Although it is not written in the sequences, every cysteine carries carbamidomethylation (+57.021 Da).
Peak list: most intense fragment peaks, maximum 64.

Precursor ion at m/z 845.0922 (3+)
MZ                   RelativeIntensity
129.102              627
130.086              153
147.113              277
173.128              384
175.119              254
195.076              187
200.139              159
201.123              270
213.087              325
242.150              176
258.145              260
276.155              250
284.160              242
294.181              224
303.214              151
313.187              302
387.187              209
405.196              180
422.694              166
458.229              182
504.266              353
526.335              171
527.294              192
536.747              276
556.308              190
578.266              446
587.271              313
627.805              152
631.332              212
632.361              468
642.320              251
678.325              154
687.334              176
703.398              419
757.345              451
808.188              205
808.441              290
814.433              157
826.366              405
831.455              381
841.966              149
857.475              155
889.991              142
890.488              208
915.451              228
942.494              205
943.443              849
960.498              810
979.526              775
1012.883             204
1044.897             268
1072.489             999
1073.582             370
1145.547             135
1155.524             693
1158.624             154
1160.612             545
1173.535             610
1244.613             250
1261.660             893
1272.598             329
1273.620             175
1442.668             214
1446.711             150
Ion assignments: 147.113 (y1+) | 276.155 (y2+) | 405.196 (y3+) | 504.266 (y4+) | 632.361 (y5+) | 703.398 (y6+) | 831.455 (y7+) | 960.498 (y8+) | 1073.582 (y9+) | 1160.612 (y10+) | 1261.660 (y11+) | 631.332 (y11++) | 527.294 (b4+) | 642.320 (b5+) | 757.345 (b6+) | 422.694 (b7++) | 943.443 (b8+) | 1072.489 (b9+) | 536.747 (b9++) | 1173.535 (b10+) | 587.271 (b10++) | 1272.598 (b11+) | 687.334 (b12++) | 129.102 (y1-H2O+) | 130.086 (y1-NH3+) | 258.145 (y2-H2O+) | 387.187 (y3-H2O+) | 814.433 (y7-NH3+) | 942.494 (y8-H2O+) | 826.366 (b7-H2O+) | 1155.524 (b10-H2O+) | 578.266 (b10-H2O++) | 627.805 (b11-H2O++) | 678.325 (b12-H2O++) | 1442.668 (b13-H2O+) | 915.451 (a8+) | 1145.547 (a10+) | 1244.613 (a11+) | 173.128 (int TV-CO) | 200.139 (int AK) | 201.123 (int TV) | 242.150 (int LQ)
Putative IDs:
#1 ERLQDDSVETVTSIEQAKVEEK [very high]
Modifications: none
Formula: C105H177N29O43
Bond coverage: 18 of 21
From protein: Protein farnesyltransferase subunit beta (FNTB, P49356)
Location: 33-54
Species: Homo sapiens
Order taken from the database: E1-Q4

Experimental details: Organism(s): Homo sapiens. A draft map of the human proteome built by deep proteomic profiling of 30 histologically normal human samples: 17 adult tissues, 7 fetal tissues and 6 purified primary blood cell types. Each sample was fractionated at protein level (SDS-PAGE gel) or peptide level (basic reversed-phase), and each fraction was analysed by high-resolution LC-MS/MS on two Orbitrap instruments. Conditions of this sample: clinical group: histologically normal; time: fetal; material: ovary; extract: basic reversed-phase peptide fractionation; method: basic reversed-phase fractionation, LTQ Orbitrap Elite; fraction: 23. Digestion enzyme: trypsin. Which fragmentation method? HCD.